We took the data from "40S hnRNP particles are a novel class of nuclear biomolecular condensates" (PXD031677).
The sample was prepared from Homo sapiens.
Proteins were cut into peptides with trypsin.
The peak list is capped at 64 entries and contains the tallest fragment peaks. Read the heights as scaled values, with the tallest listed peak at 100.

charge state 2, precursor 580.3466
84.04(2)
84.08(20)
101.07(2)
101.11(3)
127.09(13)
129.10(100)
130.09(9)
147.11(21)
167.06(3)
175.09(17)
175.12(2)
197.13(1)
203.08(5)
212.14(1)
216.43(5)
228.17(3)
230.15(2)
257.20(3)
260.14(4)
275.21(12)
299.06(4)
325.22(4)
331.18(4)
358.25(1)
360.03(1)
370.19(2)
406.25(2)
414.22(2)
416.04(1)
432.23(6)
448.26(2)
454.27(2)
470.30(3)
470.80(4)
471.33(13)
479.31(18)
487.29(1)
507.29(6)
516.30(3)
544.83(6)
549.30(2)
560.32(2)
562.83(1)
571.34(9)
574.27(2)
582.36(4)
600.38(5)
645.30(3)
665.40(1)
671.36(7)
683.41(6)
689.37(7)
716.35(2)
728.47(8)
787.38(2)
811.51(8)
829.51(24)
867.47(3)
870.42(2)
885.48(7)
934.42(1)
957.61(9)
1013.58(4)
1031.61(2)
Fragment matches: [(84.04, "immonium E-H2O"), (84.08, "immonium K-NH3"), (101.11, "immonium K"), (129.10, "y1-H2O"), (130.09, "y1-NH3"), (147.11, "y1"), (175.09, "a2"), (197.13, "PV internal"), (203.08, "b2"), (212.14, "KT-H2O internal"), (228.17, "VK internal"), (230.15, "KT internal"), (257.20, "y2-H2O"), (260.14, "MK internal"), (275.21, "y2"), (325.22, "PVK internal"), (331.18, "b3"), (358.25, "KTK internal"), (406.25, "y7-H2O++"), (414.22, "b4-H2O"), (432.23, "b4"), (454.27, "KEPV internal"), (470.30, "y8-H2O++"), (470.80, "y8-NH3++"), (471.33, "y4"), (479.31, "y8++"), (487.29, "KTKE internal"), (507.29, "b9++"), (544.83, "y9++"), (560.32, "b5"), (571.34, "parent-H2O++"), (582.36, "y5-H2O"), (600.38, "y5"), (671.36, "b6-H2O"), (689.37, "b6"), (728.47, "y6"), (811.51, "y7-H2O"), (829.51, "y7"), (867.47, "b8-H2O"), (885.48, "b8"), (957.61, "y8"), (1013.58, "b9")]
Likeliest peptide: AMKTKEPVKK
Confidence in the match: secure, 99%
Modifications: none
Molecular formula: C51H94N14O14S
Monoisotopic mass: 1158.6795 Da
Precursor mass error: -0.7 ppm
Share of listed intensity explained: 86%
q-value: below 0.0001
Protein match: Heterogeneous nuclear ribonucleoprotein D0 (HNRNPD, Q14103)
Measured neutral mass: 1158.679 Da
Order not fixed by the main ion series: P7-V8